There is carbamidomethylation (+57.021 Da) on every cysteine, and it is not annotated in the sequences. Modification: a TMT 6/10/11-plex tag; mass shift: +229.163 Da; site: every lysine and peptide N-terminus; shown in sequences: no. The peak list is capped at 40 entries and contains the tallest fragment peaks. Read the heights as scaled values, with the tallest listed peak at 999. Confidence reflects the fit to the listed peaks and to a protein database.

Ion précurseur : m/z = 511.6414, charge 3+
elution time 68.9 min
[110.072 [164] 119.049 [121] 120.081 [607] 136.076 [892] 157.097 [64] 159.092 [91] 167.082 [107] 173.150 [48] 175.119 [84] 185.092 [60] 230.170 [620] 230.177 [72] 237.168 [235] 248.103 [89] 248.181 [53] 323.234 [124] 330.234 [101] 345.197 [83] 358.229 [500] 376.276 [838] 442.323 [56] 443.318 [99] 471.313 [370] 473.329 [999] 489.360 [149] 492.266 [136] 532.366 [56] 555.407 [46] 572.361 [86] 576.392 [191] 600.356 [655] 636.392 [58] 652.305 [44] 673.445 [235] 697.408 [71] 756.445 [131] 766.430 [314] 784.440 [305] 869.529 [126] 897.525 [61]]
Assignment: QIEPSLYPK (confidence 99%)
PTMs: only the fixed ones
Chemical formula: C66[13C]8H119N13[15N]2O19
Theoretical neutral mass: 1531.9016 Da
Mass error: +0.5 ppm
Share of listed intensity explained: 73%
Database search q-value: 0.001
From protein: RNA polymerase II-associated protein 3 (RPAP3, Q9H6T3)
Residues: 572-580
Observed mass: 1531.902 Da
Residues the ladder does not order: none
Interpreted peaks:
ion	m/z
y2	473.329
immonium Y	136.076
y1	376.276
b3	600.356
intact tag	230.170
b1	358.229
b2	471.313
b5-H2O	766.430
b5	784.440
y2++	237.168
a5	756.445
a6	869.529
PS-H2O internal	167.082
a1	330.234
a2	443.318
a3	572.361
b4	697.408
PS-CO internal	157.097
b6	897.525
PS internal	185.092
y3	636.392

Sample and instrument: The sample was taken from Homo sapiens. Cleaved with trypsin. MS2 spectra: HCD, acquired on Q Exactive HF.